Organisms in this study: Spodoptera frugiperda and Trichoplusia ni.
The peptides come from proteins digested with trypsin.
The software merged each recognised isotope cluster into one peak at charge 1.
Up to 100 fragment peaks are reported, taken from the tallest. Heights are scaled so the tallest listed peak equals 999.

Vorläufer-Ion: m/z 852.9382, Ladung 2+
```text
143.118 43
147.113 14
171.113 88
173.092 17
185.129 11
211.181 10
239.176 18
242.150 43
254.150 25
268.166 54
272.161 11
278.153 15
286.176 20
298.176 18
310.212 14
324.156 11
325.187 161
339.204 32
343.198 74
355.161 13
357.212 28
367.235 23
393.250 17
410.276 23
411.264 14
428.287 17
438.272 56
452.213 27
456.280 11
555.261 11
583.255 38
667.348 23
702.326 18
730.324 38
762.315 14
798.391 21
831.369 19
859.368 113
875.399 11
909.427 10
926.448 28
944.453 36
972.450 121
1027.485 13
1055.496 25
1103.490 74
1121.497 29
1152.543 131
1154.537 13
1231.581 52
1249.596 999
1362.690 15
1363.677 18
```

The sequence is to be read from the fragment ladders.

A precursor at m/z 852.9382 with charge 2+ means a neutral mass of 1703.862 Da.

y series (read from the C-terminus; start 19.018, water plus a proton):
y1 147.113: +128.095 = K
y2 278.153: +131.040 = M
y 667.348: +389.195 = a gap that this step does not resolve
y 798.391: +131.043 = M
y 926.448: +128.057 = Q
y 1055.496: +129.048 = E
y 1152.543: +97.047 = P
y 1249.596: +97.053 = P
y 1362.690: +113.094 = L/I
What remains between the final y ion and the whole peptide (MH+)? 342.18 = possibly R + W

b-ion series, N-terminus onward, starting at 1.007 (a proton):
b2 171.113: +170.106 = possibly A + V, or G + L/I
b3 242.150: +71.037 = A
b4 343.198: +101.048 = T
b5 456.280: +113.082 = L/I

Sequence with mass gaps: [170.106 Da]ATLPPEQM[389.195 Da]MK. Each L may be isoleucine.

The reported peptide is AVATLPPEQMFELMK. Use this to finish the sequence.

170.106 Da is AV, whose residues add up to 170.106.
389.195 Da is FEL, whose residues add up to 389.195.
Its calculated mass is 1703.863 Da, and the precursor gives 1703.862.

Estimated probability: 99%
Assignments: 143.118 a2+, 147.113 y1+, 171.113 b2+, 173.092 internal AT, 242.150 b3+, 254.150 internal VAT-H2O, 268.166 internal ATL-H2O, 272.161 internal VAT, 278.153 y2+, 286.176 internal ATL, 324.156 internal PPE, 325.187 b4-H2O+, 343.198 b4+, 355.161 internal PEQ, 428.287 a5+, 438.272 b5-H2O+, 452.213 internal PPEQ, 456.280 b5+, 583.255 internal PPEQM, 667.348 y5+, 730.324 internal PPEQMF, 762.315 internal PEQMFE, 798.391 y6+, 909.427 y7-NH3+, 926.448 y7+, 1055.496 y8+, 1152.543 y9+, 1231.581 y10-H2O+, 1249.596 y10+, 1362.690 y11+